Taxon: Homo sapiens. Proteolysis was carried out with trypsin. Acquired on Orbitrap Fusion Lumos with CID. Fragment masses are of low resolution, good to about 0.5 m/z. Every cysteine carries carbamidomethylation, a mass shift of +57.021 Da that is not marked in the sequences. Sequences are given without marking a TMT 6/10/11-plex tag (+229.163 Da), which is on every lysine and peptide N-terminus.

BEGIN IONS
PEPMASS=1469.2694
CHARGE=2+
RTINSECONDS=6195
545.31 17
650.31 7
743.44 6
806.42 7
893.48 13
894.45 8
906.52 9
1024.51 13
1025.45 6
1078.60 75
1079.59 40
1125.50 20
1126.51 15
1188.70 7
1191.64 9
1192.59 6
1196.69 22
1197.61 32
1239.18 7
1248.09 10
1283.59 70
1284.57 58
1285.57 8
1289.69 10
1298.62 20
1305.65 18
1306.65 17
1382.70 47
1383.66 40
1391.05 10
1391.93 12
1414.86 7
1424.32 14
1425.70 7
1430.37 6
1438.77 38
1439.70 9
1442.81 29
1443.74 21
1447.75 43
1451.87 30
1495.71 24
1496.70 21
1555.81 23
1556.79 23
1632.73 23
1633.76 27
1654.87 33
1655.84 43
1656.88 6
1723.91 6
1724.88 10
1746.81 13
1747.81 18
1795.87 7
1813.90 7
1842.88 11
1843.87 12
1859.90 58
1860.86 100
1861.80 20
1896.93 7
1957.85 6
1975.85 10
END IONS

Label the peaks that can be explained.
650.31 (y(5)), 806.42 (y(7)), 893.48 (y(8)), 1024.51 (y(9)), 1125.50 (y(10)), 1196.69 (y(11)), 1283.59 (y(12)), 1382.70 (y(13)), 1495.71 (y(14)), 1632.73 (y(15)), 1746.81 (y(16)), 1859.90 (y(17)), 1248.09 (y(23)^2), 1298.62 (y(24)^2), 545.31 (b(3)), 743.44 (b(5)), 906.52 (b(6)), 1078.60 (b(8)), 1191.64 (b(9)), 1305.65 (b(10)), 1442.81 (b(11)), 1555.81 (b(12)), 1654.87 (b(13)), 1842.88 (y(17)-NH3), 1957.85 (y(18)-NH3), 1425.70 (b(11)-NH3), 1723.91 (b(14)-H2O), 1724.88 (b(14)-NH3), 1795.87 (b(15)-NH3), 1896.93 (b(16)-NH3), 1414.86 (a(11)), 894.45 (y(8) M+1), 1025.45 (y(9) M+1), 1079.59 (b(8) M+1), 1126.51 (y(10) M+1), 1192.59 (b(9) M+1), 1284.57 (y(12) M+1), 1306.65 (b(10) M+1), 1383.66 (y(13) M+1), 1443.74 (b(11) M+1), 1496.70 (y(14) M+1), 1556.79 (b(12) M+1), 1633.76 (y(15) M+1), 1655.84 (b(13) M+1), 1843.87 (y(17)-NH3 M+1)

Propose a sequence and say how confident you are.
LTTPTYGDLNHLVSATMSGVTTCLR
Posterior probability: 99%

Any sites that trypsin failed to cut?
No missed sites.